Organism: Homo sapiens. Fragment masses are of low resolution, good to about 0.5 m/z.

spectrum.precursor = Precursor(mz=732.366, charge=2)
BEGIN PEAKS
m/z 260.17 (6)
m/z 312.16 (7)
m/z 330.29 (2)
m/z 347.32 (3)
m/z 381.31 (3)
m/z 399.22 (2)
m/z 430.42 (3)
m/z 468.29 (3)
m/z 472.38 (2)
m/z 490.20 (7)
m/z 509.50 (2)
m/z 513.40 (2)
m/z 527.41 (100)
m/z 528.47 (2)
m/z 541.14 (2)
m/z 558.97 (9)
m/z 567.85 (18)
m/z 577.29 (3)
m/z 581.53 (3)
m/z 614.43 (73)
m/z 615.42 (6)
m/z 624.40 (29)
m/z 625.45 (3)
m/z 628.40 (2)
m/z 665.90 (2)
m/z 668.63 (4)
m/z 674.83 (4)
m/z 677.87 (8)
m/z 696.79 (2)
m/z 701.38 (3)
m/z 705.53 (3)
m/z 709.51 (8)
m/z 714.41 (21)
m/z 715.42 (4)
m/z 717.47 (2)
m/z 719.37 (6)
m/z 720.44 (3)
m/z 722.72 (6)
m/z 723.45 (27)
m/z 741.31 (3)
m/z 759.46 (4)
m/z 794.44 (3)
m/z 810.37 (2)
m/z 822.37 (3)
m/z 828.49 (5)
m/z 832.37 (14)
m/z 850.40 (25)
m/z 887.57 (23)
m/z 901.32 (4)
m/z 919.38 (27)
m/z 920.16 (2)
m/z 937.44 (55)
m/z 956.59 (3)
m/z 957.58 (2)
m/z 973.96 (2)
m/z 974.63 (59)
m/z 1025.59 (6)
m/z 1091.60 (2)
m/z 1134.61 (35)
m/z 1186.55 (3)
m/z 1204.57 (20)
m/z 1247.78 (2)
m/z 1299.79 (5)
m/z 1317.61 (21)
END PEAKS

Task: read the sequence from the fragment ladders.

With a charge of 2+, the precursor at m/z 732.366 amounts to 1462.717 Da as a neutral molecule.

y-ion ladder, read starting at the C-terminus, from H2O plus a proton (19.018):
y2 260.17: +241.15 = possibly K/Q + L/I (order not shown)
y4 430.42: +170.25 = possibly A + V, or G + L/I (order not shown)
y5 527.41: +96.99 = P
y6 614.43: +87.02 = S
y8 887.57: +273.14 = possibly C(+57.02) + L/I, or S + W (order not shown)
y9 974.63: +87.06 = S
y10 1134.61: +159.98 = C(+57.02)
y11 1247.78: +113.17 = L/I
Last y -> MH+ (whole peptide): 215.94 = possibly D + T, or E + S (order not shown)

b ladder, read from the N-terminal end, beginning with a proton (1.007):
b? 330.29: +329.28 = a stretch of undetermined residues
b? 490.20: +159.91 = C(+57.02)
b? 577.29: +87.09 = S
b? 850.40: +273.11 = possibly C(+57.02) + L/I, or S + W (order not shown)
b? 937.44: +87.04 = S
b? 1091.60: +154.16 = possibly G + P (order not shown)
b? 1204.57: +112.97 = L/I
b? 1317.61: +113.04 = L/I
Going from the last b ion to the whole peptide (MH+ minus water): 128.10 = K/Q

From b 1091.60, y 430.42 and the neutral mass: 57.29 = G

Partial sequence: {215.94}LC[Carbamidomethyl]S{273.11}SPGLL(K/Q). Each L may be isoleucine.

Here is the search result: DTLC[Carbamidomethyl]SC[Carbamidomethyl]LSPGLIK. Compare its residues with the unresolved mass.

The gap of 215.94 is DT, calculated 216.075.
The gap of 273.11 is C[Carbamidomethyl]L, calculated 273.115.
Its calculated mass is 1462.716 Da, and the precursor gives 1462.717.

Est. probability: 0.99
What each peak is:
260.17 y2
430.42 y4
527.41 y5
614.43 y6
887.57 y8
974.63 y9
1134.61 y10
567.85 y10++
1247.78 y11
624.40 y11++
330.29 b3
490.20 b4
577.29 b5
850.40 b7
937.44 b8
1091.60 b10
1204.57 b11
1317.61 b12
709.51 y7-H2O
956.59 y9-H2O
558.97 y10-H2O++
312.16 b3-H2O
719.37 b6-H2O
832.37 b7-H2O
919.38 b8-H2O
1186.55 b11-H2O
1299.79 b12-H2O
822.37 a7
723.45 parent-H2O++
528.47 y5 M+1
615.42 y6 M+1
720.44 b6-H2O M+1